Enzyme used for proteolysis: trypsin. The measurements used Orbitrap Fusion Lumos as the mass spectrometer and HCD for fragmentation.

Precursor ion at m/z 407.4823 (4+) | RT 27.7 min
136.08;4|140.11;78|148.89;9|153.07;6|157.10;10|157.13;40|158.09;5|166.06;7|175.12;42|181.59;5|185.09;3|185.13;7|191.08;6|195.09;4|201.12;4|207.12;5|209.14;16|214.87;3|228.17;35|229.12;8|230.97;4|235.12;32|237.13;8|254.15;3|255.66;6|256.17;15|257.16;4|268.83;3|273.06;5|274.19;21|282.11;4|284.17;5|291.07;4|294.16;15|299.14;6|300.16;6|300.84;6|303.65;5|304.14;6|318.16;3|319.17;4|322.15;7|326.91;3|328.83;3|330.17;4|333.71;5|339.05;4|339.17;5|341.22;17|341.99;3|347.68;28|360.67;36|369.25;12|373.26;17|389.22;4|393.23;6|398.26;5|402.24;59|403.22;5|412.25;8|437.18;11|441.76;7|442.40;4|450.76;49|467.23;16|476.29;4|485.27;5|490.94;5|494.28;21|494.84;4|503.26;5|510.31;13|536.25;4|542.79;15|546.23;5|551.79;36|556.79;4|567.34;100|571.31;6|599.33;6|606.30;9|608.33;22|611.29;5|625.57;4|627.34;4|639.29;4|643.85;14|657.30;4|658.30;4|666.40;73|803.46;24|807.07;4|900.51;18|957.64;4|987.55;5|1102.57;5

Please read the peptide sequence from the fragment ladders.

Precursor neutral mass is 1625.900 Da (m/z 407.4823, charge state 4+).

y ladder (C-terminus first), start = water + proton (19.018):
y1 175.12: +156.10 = R
y2 274.19: +99.07 = V
y3 373.26: +99.07 = V
y4 510.31: +137.05 = H
y5 567.34: +57.03 = G
y6 666.40: +99.06 = V
y7 803.46: +137.06 = H
y8 900.51: +97.05 = P
y9 987.55: +87.04 = S
y10 1102.57: +115.02 = D
Last y -> MH+ (whole peptide): 524.34 = a gap that this step does not resolve

b ladder from the N-terminus, baseline proton = 1.007:
b? 157.10: +156.09 = a mass that would fit R, or G + V
b? 341.22: +184.12 = a mass that would fit A + L/I
b? 412.25: +71.03 = A

Between the cleavages of b 412.25 and y 1102.57, by the precursor mass: 113.09 = L/I

Putting the steps together: <gap 156.09><gap 184.12>ALDSPHVGHVVR. This is not a full sequence. Any L could be I.

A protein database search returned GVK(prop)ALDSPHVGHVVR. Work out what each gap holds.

156.09 = GV (calculated 156.090)
184.12 = K(prop) (calculated 184.121)
The peptide's calculated mass is 1625.900 Da.

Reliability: highly likely
Interpreted peaks:
| m/z | ion |
|---|---|
| 567.34 | y5 |
| 666.40 | y6 |
| 402.24 | y7^2+ |
| 450.76 | y8^2+ |
| 175.12 | y1 |
| 157.13 | internal-AL-CO |
| 551.79 | y10^2+ |
| 228.17 | internal-K(prop)A-CO |
| 235.12 | internal-PH |
| 803.46 | y7 |
| 608.33 | y11^2+ |
| 494.28 | y9^2+ |
| 274.19 | y2 |
| 900.51 | y8 |
| 373.26 | y3 |
| 341.22 | b3 |
| 209.14 | internal-HV-CO |
| 542.79 | y10-H2O^2+ |
| 294.16 | internal-HVG |
| 256.17 | internal-K(prop)A |
| 643.85 | y12^2+ |
| 510.31 | y4 |
| 369.25 | internal-K(prop)AL |
| 437.18 | internal-DSPH |
| 157.10 | b2 |
| 412.25 | b4 |
| 237.13 | internal-HV |
| 229.12 | internal-LD |
| 185.13 | internal-AL |
| 322.15 | internal-SPH |
| 300.84 | y8^3+ |
| 304.14 | internal-SPH-H2O |
| 255.66 | y4^2+ |
| 300.16 | internal-ALD |
| 599.33 | y11-H2O^2+ |
| 393.23 | y14^4+ |
| 207.12 | internal-PH-CO |
| 284.17 | y5^2+ |
| 333.71 | y6^2+ |
| 158.09 | y1-NH3 |
| 1102.57 | y10 |
| 987.55 | y9 |
| 485.27 | y9-H2O^2+ |
| 490.94 | y13^3+ |
| 627.34 | internal-PHVGHV |
| 201.12 | internal-LD-CO |
| 195.09 | internal-GH |
| 257.16 | y2-NH3 |
| 185.09 | internal-SP |